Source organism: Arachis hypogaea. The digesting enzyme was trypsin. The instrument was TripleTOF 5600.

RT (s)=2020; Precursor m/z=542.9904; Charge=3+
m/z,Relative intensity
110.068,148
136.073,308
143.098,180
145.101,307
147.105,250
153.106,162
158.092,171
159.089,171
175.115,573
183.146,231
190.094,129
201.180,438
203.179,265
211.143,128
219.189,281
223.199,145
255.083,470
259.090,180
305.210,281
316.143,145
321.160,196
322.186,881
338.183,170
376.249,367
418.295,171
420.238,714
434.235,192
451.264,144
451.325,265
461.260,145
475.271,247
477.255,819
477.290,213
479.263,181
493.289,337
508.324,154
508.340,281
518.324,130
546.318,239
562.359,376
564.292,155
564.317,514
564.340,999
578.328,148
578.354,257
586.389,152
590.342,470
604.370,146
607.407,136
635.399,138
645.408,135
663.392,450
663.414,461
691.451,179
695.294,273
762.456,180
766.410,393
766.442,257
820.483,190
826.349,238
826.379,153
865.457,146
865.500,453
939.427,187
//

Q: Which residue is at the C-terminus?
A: Arginine, R.

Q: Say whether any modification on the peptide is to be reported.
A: Yes, the peptide has an iTRAQ 8-plex tag on the N-terminus.

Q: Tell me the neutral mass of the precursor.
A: 1625.949 Da = 3 × (m/z − 1.00728).

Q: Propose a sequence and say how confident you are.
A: (+304.21)-TSAVVVSDILYR (confidence 0.99)

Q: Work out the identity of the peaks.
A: 175.115 y1 +R, 338.183 y2 +Y, 451.264 y3 +L, 766.410 y6 +SDI, 865.457 y7 +V, 493.289 b2 +(+304.21)-TS, 564.340 b3 +A, 663.392 b4 +V, 762.456 b5 +V, 158.092 y1-NH3, 321.160 y2-NH3, 434.235 y3-NH3, 475.271 b2-H2O, 546.318 b3-H2O, 635.399 a4, 136.073 imm Y, 305.210 whole tag

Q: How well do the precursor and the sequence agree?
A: Calculation gives m/z 542.9838, hence an error of +12.2 ppm.